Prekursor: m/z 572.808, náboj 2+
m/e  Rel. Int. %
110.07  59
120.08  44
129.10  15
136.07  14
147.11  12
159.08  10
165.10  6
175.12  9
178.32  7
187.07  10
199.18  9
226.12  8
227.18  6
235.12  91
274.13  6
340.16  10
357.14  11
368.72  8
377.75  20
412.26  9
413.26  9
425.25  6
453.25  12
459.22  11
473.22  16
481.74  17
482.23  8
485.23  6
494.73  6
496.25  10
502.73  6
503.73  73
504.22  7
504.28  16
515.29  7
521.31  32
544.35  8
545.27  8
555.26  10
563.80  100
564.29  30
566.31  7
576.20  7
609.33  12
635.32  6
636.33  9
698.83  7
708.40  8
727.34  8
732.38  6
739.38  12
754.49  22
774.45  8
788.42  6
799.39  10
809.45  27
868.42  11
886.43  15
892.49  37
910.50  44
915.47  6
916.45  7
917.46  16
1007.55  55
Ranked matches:
1. HPTTVITGYR, 99%
Modifications: none
Elemental formula: C51H81N15O15
Matched intensity: 46%
Bonds covered: 7 of 9
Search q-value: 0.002
Peptide ends: one end was not made by the enzyme
Fragment assignments: 563.80 (precursor-H2O^2), 235.12 (b2), 110.07 (imm H), 1007.55 (y9), 910.50 (y8), 892.49 (y8-H2O), 564.29 (precursor-NH3^2), 809.45 (y7), 136.07 (imm Y), 609.33 (y5), 496.25 (y4), 159.08 (int TG), 175.12 (y1), 708.40 (y6)

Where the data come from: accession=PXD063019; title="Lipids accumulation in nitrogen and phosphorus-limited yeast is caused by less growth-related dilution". Organisms in this study: Yarrowia lipolytica and Rhodotorula toruloides. Sample conditions: strain: IFO0880; material: cells; method: label-free data-dependent acquisition, Orbitrap Fusion Lumos. Digested with trypsin. MS2 fragmentation method: HCD.